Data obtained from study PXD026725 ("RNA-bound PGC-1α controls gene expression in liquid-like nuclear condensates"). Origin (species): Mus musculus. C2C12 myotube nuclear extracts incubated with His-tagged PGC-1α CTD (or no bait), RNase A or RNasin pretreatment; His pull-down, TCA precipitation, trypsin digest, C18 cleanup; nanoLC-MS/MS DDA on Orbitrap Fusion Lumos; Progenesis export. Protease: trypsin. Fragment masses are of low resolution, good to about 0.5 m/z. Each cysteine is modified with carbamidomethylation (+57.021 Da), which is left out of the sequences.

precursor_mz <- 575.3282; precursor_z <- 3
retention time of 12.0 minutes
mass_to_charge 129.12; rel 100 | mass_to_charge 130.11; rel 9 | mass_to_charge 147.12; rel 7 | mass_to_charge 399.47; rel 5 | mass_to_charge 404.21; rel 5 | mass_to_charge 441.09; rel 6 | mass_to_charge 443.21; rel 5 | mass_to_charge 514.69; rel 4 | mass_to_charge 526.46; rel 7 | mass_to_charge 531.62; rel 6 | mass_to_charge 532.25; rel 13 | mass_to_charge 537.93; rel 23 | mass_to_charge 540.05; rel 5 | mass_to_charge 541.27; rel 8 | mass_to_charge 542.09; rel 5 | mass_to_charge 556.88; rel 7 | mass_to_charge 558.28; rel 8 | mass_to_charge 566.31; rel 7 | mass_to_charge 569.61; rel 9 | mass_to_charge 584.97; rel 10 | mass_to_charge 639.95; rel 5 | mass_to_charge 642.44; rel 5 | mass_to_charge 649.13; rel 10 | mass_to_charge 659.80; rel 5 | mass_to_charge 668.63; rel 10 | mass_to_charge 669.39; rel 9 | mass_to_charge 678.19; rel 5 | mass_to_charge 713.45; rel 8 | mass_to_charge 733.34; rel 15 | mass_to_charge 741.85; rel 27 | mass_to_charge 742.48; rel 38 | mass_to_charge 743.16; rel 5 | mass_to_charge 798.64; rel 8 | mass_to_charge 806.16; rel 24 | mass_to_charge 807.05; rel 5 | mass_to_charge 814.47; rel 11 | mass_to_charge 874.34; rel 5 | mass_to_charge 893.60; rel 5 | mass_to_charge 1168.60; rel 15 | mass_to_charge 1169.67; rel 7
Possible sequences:
1. (pyro)-QQAQETLKNALKLQK (confidence 80%)
2. ITRGLKSKPTTHQEK (confidence 10%)
Ion assignments, taking the likeliest candidate:
* 129.12 = y1-H2O
* 742.48 = y13^2
* 814.47 = y7
* 668.63 = b12^2
* 569.61 = p-H2O^3
* 147.12 = y1
* 659.80 = b12-H2O^2